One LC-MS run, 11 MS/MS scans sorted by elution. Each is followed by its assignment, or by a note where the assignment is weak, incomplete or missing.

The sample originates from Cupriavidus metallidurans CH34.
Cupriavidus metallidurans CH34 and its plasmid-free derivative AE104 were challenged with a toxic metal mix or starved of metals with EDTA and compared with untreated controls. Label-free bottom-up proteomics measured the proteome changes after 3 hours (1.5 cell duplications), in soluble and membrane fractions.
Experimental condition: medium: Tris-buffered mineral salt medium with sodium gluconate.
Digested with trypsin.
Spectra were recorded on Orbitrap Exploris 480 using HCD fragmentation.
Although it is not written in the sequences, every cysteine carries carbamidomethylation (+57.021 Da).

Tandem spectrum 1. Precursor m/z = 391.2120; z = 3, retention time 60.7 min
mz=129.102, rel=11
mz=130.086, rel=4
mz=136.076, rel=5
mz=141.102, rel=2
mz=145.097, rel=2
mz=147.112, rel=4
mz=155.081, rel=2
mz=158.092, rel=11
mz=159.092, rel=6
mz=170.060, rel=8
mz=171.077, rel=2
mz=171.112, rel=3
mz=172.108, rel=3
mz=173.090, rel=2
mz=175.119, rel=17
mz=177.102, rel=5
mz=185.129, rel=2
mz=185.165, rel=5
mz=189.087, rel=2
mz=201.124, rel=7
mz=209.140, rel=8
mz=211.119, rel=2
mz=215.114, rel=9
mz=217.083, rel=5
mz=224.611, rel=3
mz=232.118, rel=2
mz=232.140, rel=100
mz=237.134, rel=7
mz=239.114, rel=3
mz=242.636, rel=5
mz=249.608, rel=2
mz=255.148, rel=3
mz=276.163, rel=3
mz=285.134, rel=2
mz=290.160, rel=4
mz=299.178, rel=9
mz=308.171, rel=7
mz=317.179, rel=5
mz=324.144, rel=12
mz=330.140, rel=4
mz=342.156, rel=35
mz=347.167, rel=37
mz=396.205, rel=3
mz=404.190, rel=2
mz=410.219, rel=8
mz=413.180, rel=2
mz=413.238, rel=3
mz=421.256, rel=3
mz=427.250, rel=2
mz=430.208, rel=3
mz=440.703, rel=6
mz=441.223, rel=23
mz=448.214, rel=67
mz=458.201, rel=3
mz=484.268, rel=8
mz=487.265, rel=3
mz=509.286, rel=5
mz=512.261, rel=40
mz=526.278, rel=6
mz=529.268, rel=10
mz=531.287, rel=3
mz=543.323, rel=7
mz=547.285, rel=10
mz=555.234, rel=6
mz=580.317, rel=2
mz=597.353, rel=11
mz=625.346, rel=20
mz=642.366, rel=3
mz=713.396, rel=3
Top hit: GFHVALVTDGR
Estimated confidence: 0.99
Identified fragments:
158.09: y1-NH3
171.11: int VA
175.12: y1
177.10: a2
185.13: int AL
189.09: int TD-CO
201.12: int VT
209.14: int HV-CO
215.11: y2-NH3
217.08: int TD
224.61: y4^2+
232.14: y2
237.13: int HV
285.13: int FH
308.17: int HVA
324.14: b3-H2O
330.14: y3-NH3
342.16: b3
347.17: y3
413.24: b8^2+
421.26: int HVAL
430.21: y4-H2O
441.22: b4
448.21: y4
484.27: y9^2+
512.26: b5
529.27: y5-H2O
547.29: y5
597.35: a6
625.35: b6
713.40: y7-H2O

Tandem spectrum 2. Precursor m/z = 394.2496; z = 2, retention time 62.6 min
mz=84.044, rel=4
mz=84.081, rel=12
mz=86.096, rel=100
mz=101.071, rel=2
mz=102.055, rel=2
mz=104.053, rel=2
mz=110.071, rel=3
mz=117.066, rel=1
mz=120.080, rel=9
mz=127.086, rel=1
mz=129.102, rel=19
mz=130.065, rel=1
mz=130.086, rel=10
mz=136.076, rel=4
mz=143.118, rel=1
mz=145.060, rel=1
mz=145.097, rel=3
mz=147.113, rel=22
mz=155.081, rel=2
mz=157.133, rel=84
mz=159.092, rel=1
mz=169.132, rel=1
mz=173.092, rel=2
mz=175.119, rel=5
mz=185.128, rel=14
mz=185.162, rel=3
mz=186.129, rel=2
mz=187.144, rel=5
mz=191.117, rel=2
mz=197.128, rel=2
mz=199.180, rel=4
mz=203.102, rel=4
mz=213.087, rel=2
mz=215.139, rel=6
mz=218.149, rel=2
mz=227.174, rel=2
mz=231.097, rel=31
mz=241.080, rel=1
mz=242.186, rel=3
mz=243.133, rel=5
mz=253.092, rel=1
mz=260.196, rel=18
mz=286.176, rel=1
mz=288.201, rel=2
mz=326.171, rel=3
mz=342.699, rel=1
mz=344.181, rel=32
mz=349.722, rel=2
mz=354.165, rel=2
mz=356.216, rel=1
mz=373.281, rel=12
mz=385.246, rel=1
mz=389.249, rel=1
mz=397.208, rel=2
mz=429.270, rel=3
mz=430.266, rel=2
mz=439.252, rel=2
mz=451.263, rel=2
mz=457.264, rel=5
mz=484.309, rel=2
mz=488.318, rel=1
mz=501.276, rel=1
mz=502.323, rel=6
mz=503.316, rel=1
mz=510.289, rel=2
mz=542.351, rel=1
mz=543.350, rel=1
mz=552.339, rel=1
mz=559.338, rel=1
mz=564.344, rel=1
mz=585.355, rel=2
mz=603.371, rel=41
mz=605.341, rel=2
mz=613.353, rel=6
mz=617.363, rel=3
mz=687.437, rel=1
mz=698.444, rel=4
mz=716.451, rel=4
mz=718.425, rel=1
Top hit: ALTELLK
Estimated confidence: 0.99
Identified fragments:
84.04: immonium E-H2O
84.08: immonium K-NH3
86.10: immonium L/I
102.06: immonium E
129.10: y1-H2O
130.09: y1-NH3
147.11: y1
157.13: a2
185.13: b2
187.14: int LT-CO
197.13: int LT-H2O
199.18: int LL-CO
203.10: int TE-CO
213.09: int TE-H2O
215.14: int LT
227.17: int LL
231.10: int TE
242.19: y2-H2O
243.13: int EL
260.20: y2
286.18: b3
326.17: int LTE-H2O
344.18: int LTE
349.72: y6-H2O^2+
356.22: int ELL
373.28: y3
385.25: parent-H2O^2+
397.21: b4-H2O
457.26: int LTEL
484.31: y4-H2O
502.32: y4
510.29: b5-H2O
585.36: y5-H2O
603.37: y5
698.44: y6-H2O
716.45: y6

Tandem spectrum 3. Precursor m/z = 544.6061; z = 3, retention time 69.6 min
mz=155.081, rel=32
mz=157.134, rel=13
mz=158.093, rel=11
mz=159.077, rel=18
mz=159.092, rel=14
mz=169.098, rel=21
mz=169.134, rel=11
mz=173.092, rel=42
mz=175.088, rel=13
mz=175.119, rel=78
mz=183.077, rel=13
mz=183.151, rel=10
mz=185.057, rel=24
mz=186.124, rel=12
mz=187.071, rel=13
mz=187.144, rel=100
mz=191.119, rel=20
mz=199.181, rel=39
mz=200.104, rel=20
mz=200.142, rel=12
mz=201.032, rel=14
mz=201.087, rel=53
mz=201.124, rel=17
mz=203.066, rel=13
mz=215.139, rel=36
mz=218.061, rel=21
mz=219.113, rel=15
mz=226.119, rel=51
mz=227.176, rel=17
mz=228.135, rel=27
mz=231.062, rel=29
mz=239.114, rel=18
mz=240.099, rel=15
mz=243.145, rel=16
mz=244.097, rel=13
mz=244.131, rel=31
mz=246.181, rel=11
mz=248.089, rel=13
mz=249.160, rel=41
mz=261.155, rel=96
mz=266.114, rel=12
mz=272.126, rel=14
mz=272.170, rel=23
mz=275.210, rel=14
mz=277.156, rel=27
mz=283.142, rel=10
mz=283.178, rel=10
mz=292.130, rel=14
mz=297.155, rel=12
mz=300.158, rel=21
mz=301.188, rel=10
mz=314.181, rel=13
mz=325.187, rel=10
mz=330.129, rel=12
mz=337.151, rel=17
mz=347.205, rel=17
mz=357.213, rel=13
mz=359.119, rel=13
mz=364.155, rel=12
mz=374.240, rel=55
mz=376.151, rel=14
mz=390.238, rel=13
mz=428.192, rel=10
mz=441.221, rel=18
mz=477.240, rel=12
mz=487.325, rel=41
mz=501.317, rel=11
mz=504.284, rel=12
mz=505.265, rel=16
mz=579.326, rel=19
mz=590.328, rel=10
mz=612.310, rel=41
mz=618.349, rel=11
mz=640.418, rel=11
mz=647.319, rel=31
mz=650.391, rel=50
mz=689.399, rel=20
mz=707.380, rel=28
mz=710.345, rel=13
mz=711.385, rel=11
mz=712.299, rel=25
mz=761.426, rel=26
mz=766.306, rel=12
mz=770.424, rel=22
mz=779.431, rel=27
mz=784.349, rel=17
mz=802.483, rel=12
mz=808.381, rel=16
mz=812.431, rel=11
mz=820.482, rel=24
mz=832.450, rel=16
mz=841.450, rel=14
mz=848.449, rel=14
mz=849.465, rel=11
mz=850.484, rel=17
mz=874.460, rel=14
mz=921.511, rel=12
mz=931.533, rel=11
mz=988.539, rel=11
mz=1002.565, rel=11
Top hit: DDQQGPAAAQYIINK
Estimated confidence: 0.99
Identified fragments:
203.07: a2
231.06: b2
243.15: y2-H2O
244.13: y2-NH3
261.16: y2
357.21: y3-NH3
359.12: b3
374.24: y3
487.33: y4
650.39: y5
712.30: b7
761.43: y6-NH3
766.31: b8-NH3
832.45: y7-NH3

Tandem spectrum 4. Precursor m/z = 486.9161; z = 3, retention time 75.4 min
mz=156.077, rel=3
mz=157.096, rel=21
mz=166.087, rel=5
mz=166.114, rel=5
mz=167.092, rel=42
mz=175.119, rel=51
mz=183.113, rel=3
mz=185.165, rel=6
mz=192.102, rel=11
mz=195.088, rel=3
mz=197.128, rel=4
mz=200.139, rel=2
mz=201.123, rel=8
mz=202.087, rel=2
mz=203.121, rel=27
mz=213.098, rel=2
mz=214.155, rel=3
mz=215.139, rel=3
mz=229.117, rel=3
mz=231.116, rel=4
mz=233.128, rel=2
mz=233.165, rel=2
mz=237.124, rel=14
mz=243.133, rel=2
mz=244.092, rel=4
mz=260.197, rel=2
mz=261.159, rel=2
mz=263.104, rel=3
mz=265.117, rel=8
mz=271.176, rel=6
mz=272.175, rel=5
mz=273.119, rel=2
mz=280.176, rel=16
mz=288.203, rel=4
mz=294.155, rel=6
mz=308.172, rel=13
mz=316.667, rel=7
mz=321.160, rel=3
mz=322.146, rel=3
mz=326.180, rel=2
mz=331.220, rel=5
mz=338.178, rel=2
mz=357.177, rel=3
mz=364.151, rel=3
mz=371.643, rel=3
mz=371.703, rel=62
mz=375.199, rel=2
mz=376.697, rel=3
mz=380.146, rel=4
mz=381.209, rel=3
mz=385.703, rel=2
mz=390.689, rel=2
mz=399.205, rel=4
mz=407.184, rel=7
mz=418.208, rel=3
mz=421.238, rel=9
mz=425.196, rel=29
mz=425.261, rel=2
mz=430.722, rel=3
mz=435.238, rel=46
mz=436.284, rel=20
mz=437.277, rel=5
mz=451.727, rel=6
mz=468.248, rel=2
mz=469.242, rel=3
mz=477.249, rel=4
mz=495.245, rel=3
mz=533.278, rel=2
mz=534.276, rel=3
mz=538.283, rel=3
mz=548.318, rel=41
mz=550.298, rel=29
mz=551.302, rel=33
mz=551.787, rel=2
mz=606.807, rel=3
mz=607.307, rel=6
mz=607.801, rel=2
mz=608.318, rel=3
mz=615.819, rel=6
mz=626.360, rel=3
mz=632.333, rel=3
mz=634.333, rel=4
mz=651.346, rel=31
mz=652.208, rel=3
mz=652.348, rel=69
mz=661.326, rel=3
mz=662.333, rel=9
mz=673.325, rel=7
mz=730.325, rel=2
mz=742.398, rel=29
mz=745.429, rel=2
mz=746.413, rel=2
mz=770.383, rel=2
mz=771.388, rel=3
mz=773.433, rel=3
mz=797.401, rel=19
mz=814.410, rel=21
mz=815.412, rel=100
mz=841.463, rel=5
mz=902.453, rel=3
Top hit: LDQIELDWDRR
Estimated confidence: 0.90
Identified fragments:
166.11: y2^2+
175.12: y1
201.12: a2
229.12: b2
316.67: y4^2+
331.22: y2
357.18: b3
430.72: y6^2+
495.25: y7^2+
551.79: y8^2+
606.81: y9-H2O^2+
607.31: y9-NH3^2+
615.82: y9^2+
632.33: y4
673.33: y10^2+
730.33: y5-NH3

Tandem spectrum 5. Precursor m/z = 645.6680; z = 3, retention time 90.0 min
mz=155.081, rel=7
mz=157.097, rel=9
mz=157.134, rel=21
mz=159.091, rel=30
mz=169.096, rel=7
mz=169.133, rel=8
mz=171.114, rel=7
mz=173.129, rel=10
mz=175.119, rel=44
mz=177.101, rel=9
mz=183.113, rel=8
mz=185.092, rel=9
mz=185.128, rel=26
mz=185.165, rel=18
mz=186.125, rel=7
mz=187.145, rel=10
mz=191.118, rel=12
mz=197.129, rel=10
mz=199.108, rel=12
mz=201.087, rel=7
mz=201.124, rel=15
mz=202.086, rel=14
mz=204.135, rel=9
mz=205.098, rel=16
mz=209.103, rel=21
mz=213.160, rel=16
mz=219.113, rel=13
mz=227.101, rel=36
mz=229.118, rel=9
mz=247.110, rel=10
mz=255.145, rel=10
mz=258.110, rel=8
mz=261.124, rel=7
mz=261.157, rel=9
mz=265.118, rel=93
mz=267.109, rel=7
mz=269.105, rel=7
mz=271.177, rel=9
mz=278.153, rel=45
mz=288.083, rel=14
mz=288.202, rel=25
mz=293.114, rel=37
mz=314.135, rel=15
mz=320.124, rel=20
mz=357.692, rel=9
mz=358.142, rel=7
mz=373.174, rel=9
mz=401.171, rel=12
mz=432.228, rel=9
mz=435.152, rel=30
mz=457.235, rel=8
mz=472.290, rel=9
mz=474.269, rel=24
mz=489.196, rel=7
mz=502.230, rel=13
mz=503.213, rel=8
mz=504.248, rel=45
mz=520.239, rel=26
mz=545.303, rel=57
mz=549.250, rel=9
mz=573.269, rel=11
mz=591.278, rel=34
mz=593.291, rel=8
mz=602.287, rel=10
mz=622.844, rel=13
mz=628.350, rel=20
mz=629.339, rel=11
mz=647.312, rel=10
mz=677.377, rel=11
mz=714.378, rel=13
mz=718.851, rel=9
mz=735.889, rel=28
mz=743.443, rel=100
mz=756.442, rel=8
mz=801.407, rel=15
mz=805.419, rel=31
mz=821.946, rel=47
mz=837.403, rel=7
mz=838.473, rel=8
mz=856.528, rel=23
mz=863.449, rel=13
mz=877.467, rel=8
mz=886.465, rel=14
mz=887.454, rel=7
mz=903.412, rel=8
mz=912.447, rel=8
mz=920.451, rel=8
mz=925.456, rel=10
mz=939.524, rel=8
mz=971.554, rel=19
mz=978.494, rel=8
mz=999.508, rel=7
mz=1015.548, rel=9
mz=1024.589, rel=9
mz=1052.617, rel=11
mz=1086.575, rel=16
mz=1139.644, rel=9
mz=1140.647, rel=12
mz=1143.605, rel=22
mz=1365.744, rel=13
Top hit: YESGVLRDPITISPEMK
Estimated confidence: 0.90
Identified fragments:
261.12: y2-NH3
265.12: a2
278.15: y2
293.11: b2
314.14: int SPE
358.14: int PEM
373.17: int ESGV
504.25: y4
573.27: y5-H2O
591.28: y5
805.42: b7
821.95: y15^2+
877.47: y16-H2O^2+
886.47: y16^2+
903.41: b8-NH3
920.45: b8
1015.55: y9
Probable second peptide in the scan: FGDDLVVAGELR (2+), giving y1 175.12, b2 205.10, y2 288.20, b3 320.12, b4 435.15, y4 474.27, y5 545.30, y7 743.44, y8 856.53, y9 971.55, y10 1086.58, y11 1143.61

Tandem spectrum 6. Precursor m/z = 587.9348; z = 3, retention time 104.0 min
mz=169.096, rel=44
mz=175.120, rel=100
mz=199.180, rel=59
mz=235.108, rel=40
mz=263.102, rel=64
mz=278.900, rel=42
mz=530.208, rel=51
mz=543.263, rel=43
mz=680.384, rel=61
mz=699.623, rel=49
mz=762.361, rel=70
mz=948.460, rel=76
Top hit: FDEVADHWDVLEMR
Estimated confidence: 0.90
Identified fragments:
175.12: y1
235.11: a2
263.10: b2
543.26: y8^2+
948.46: y7

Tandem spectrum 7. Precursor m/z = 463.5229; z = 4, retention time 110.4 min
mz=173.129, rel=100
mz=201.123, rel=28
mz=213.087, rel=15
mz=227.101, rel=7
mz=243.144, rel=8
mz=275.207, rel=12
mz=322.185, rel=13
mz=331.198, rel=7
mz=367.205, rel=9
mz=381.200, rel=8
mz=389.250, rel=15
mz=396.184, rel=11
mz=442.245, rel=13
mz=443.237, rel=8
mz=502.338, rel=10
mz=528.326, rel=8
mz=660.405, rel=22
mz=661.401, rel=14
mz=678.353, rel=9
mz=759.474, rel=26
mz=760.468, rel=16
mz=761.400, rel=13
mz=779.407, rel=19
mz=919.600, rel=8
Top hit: TVLAHLENTIVSALNKK
Estimated confidence: 0.90
Identified fragments:
173.13: a2
201.12: b2
243.14: int NK
275.21: y2
322.19: int LAH
389.25: y3
502.34: y4
660.41: y6
759.47: y7

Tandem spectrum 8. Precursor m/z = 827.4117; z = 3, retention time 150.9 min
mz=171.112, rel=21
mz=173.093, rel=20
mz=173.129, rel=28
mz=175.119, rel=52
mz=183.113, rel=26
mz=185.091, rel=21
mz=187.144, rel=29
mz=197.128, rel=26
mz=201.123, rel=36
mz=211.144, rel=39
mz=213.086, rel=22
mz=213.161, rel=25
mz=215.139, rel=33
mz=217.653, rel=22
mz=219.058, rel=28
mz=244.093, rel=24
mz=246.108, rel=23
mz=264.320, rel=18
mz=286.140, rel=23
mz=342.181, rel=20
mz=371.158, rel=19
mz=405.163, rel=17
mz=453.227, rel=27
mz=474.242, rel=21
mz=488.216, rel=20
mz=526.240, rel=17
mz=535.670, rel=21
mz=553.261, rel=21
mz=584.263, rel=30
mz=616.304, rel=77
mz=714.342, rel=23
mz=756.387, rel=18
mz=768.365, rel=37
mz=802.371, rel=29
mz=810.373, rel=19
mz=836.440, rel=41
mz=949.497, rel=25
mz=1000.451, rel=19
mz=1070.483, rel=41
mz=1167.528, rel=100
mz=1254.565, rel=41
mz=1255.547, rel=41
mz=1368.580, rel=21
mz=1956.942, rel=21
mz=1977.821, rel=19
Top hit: SASLAEAGDVVLLSPACASLDMFR
Estimated confidence: 0.90
Identified fragments:
175.12: y1
244.09: int AGD
246.11: b3
453.23: y3
584.26: y10^2+
768.37: y6
802.37: b9
1070.48: y9
1167.53: y10
1254.57: y11

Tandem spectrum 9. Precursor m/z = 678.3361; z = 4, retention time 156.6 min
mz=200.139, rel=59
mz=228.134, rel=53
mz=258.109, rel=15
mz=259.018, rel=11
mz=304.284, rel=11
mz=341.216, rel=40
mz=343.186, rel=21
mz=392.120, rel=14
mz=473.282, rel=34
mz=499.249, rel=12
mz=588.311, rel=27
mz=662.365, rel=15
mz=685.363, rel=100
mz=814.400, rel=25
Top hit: NLIPFLDM[Oxidation]AYQGFAEGIEPDGAAVR
Estimated confidence: 0.90
Identified fragments:
200.14: a2
228.13: b2
258.11: int AEG
341.22: b3
343.19: y7^2+
473.28: y5
588.31: y6
685.36: y7
814.40: y8

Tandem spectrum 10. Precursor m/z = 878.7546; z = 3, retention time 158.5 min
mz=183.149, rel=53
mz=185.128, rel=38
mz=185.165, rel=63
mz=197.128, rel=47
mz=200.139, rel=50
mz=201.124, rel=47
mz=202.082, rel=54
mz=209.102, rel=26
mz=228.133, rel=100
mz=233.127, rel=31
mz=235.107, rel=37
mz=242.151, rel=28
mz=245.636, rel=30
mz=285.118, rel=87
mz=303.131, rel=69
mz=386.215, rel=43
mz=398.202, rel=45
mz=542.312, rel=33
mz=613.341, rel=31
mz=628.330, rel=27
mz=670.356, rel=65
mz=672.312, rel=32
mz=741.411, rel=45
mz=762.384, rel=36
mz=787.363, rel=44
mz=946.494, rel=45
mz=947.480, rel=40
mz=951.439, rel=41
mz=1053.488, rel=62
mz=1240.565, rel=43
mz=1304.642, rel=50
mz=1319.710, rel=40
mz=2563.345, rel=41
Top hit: SNTLIGTMLMHMGDADALLCGTVGR
Estimated confidence: 0.90
Identified fragments:
202.08: b2
285.12: b3-H2O
303.13: b3
398.20: b4-H2O
762.38: y7
787.36: b15^2+
1053.49: y20^2+
1304.64: y13

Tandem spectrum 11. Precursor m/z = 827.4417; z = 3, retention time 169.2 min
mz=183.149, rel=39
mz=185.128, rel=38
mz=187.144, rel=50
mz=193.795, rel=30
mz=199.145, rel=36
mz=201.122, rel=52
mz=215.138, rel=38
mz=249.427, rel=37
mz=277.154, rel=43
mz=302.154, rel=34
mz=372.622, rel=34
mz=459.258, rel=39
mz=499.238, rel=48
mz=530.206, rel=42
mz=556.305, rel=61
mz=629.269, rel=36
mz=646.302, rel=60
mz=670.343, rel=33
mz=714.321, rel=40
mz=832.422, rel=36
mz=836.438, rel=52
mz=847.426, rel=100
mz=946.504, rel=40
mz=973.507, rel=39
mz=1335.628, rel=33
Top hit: YLLTEALLADGFAGVVFSGPPGTGK
Estimated confidence: 0.60
Identified fragments:
277.15: b2
459.26: y5
556.31: y6
847.43: y9
946.50: y10